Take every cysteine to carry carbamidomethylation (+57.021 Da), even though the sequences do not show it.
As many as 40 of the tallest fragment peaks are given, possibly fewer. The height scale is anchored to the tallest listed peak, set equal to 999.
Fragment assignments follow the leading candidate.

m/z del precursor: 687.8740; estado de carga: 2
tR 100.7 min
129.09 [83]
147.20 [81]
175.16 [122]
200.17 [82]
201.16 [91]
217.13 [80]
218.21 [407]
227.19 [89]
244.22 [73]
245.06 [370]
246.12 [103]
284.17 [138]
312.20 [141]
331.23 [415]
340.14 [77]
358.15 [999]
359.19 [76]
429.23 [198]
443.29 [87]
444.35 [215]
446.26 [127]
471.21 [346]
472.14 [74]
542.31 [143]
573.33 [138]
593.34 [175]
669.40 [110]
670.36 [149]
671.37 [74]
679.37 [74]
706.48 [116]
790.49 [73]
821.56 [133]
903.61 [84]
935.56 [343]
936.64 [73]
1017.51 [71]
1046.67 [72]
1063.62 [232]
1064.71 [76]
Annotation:
ion	m/z
y1	175.16
y4	446.26
y5	593.34
y6	706.48
y7	821.56
y8	935.56
y9	1063.62
b3	312.20
b6	669.40
y4-NH3	429.23
y9-NH3	1046.67
a3	284.17
y8 isotope	936.64
y9 isotope	1064.71
Best hit: [+27.9949]-LGLQNDLFSLAR, probability 85%
Modifications: formylation on the N-terminus
Molecular formula: C61H99N17O19
Explained intensity: 31%
Bonds covered: 7 of 11
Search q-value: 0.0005
From protein: Puromycin-sensitive aminopeptidase (NPEPPS, P55786)
Measured neutral mass: 1373.733 Da
Order taken from the database: L1-L3, S9-A11

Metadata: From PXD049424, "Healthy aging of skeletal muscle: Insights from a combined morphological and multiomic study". Derived from Homo sapiens. The peptides result from digestion with trypsin. Fragment spectra were generated by HCD and measured on Orbitrap Fusion Lumos. Fragment masses are of low resolution, good to about 0.5 m/z.